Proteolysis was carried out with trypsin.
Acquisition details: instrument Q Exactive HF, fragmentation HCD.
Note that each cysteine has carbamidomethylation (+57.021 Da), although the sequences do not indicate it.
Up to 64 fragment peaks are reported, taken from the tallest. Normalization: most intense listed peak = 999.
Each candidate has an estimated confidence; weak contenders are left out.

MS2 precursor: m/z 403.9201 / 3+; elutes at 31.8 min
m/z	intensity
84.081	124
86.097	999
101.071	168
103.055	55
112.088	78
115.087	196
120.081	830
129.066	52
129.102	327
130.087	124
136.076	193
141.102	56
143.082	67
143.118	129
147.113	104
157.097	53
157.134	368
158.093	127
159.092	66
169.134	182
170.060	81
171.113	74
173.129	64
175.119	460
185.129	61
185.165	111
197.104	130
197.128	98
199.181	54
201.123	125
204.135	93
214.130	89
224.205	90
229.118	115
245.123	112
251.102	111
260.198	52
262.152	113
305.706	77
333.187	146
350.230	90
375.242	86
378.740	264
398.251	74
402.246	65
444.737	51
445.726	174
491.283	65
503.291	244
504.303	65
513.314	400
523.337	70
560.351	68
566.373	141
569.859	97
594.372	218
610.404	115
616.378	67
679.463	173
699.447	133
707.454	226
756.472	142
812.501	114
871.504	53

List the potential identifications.
ALGRPVLVAASR
Match probability: 0.99

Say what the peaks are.
86.097 Imm-L/I
112.088 Imm-R-17
157.134 a2
158.093 y1-17
175.119 y1
185.129 b2
245.123 y2-17
262.152 y2
333.187 y3
398.251 b4
503.291 y5
504.303 y10-18^2+
513.314 y10^2+
566.373 a6
569.859 y11^2+
594.372 b6
616.378 y6
679.463 a7
707.454 b7
812.501 y8